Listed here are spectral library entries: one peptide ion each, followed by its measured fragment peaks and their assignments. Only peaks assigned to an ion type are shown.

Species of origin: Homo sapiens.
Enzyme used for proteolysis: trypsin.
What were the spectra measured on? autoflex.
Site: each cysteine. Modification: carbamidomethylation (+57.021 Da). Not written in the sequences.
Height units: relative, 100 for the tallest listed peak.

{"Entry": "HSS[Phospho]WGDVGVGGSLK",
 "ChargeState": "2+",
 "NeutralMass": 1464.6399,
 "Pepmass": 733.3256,
 "Mz": [225.10, 392.09, 404.25, 461.27, 480.20, 560.34, 578.18, 617.36, 635.20, 684.34, 684.84, 716.43, 724.32, 724.82, 750.22, 808.35, 849.29, 888.48, 906.31, 1005.36, 1074.56, 1143.58, 1230.60, 1241.55],
 "abundance": [7, 16, 5, 30, 8, 5, 6, 19, 6, 100, 100, 20, 33, 42, 22, 5, 9, 20, 18, 11, 32, 22, 7, 12],
 "ann": ["b(2)", "b(3)", "y(4)", "y(5)", "b(4)-H3PO4", "y(6)", "b(4)", "y(7)", "b(5)", "prec-H3PO4^2", "prec-H3PO4^2 isotope", "y(8)", "prec-H2O^2", "prec-NH3^2", "b(6)", "b(8)-H3PO4", "b(7)", "y(10)", "b(8)", "b(9)", "y(11)", "y(12)-H3PO4", "y(13)-H3PO4", "y(12)"]}
Assignment confidence: almost certain, 99%

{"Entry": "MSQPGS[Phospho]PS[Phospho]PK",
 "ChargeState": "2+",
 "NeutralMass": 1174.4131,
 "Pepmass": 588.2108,
 "Mz": [226.12, 329.13, 347.14, 410.24, 470.17, 508.21, 577.24, 579.69, 675.21, 731.31, 732.24, 829.28, 940.31, 1044.37],
 "abundance": [5, 13, 11, 12, 15, 19, 5, 6, 6, 66, 7, 100, 8, 11],
 "ann": ["internal QP", "b(3)-H2O", "b(3)", "y(4)-H3PO4", "y(8)-H2O^2", "y(4)", "y(5)-H3PO4", "prec-NH3^2", "y(5)", "y(7)-H3PO4", "y(6)", "y(7)", "y(8)-NH3", "y(9)"]}
Assignment confidence: almost certain, 99%